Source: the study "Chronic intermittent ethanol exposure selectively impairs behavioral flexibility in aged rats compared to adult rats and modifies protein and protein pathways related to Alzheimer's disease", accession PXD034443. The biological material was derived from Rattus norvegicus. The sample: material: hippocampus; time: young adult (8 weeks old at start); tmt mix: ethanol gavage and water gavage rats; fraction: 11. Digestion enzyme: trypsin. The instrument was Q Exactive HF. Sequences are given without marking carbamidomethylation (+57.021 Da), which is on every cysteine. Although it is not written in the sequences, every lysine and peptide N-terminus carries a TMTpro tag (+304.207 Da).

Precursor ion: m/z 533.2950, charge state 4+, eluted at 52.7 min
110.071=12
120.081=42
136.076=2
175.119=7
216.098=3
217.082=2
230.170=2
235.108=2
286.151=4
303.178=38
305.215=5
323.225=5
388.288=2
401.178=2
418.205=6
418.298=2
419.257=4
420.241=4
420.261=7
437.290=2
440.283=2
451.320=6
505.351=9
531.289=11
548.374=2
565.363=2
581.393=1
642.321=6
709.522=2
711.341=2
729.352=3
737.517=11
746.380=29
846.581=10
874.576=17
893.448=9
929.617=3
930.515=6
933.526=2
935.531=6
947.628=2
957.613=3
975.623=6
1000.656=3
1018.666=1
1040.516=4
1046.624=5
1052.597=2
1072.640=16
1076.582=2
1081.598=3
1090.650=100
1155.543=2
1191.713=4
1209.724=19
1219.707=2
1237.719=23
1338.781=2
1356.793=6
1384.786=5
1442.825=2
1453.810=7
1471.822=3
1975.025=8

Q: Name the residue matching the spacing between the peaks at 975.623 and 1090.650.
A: The step is 115.027; aspartate (D) has residue mass 115.027 and matches it.

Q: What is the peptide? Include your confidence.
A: KHTDFFSQLDQR
Probability correct: 99%
Next best: none

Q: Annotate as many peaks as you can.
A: b4 1090.65 | F immonium 120.08 | y2 303.18 | y6 746.38 | b5 1237.72 | a5 1209.72 | b2 874.58 | b4-H2O 1072.64 | H immonium 110.07 | b1 737.52 | y4 531.29 | a2 846.58 | y7 893.45 | b7-H2O 1453.81 | y1 175.12 | b3 975.62 | a6 1356.79 | y3 418.21 | y5-NH3 642.32 | cleaved tag 305.22 | b6 1384.79 | y8 1040.52 | y2-NH3 286.15 | b7 1471.82 | internal-SQ 216.10 | y6-NH3 729.35 | b3-H2O 957.61 | b5-H2O 1219.71 | a1 709.52 | internal-TD 217.08 | internal-FS 235.11 | a3 947.63 | y9 1155.54 | y3-NH3 401.18

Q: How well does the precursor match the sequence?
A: The mass error is -0.3 ppm, as the calculated m/z is 533.2951.